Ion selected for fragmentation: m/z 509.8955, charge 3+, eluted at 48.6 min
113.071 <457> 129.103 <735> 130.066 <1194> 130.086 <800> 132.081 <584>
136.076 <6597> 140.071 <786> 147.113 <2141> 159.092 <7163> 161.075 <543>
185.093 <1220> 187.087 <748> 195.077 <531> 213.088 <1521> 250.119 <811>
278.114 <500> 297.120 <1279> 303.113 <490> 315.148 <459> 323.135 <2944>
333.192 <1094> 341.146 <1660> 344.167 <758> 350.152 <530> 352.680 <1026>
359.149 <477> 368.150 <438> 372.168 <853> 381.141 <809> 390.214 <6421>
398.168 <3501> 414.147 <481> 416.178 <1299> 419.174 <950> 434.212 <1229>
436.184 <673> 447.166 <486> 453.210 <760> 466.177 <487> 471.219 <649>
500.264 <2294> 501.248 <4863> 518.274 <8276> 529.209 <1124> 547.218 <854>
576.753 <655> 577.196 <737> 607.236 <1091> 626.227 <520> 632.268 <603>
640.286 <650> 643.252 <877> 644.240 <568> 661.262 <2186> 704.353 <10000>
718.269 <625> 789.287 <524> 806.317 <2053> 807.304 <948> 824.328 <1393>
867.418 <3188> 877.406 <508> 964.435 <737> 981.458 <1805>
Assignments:
y1 147.113
y2 333.192
y3 390.214
y4 518.274
y5 704.353
y5^2 352.680
y6 867.418
y6^2 434.212
y7 981.458
b4 416.178
b5 547.218
b6 661.262
b7 824.328
y1-H2O 129.103
y1-NH3 130.086
y4-H2O 500.264
y4-NH3 501.248
y5-NH3^2 344.167
y7-NH3 964.435
y9-NH3^2 576.753
b2-H2O 213.088
b3-H2O 341.146
b4-H2O 398.168
b5-H2O 529.209
b6-H2O 643.252
b6-NH3 644.240
b7-H2O 806.317
b7-NH3 807.304
int NY-CO 250.119
int NY 278.114
int GMN 303.113
int WQ 315.148
int YW 350.152
int WQG 372.168
int GMNY 466.177
Imm-Y 136.076
Imm-W 159.092
Ranking: {"ETQGMNYWQGWK": "firm"}
Modifications: none
Calculated mass: 1526.6612 Da
Error: +2.2 ppm
Share of listed intensity explained: 79%
Neutral mass: 1526.665 Da
Order taken from the database: E1-G4

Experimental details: The material is from Homo sapiens. Protease for the digest: trypsin. Ions fragmented via HCD.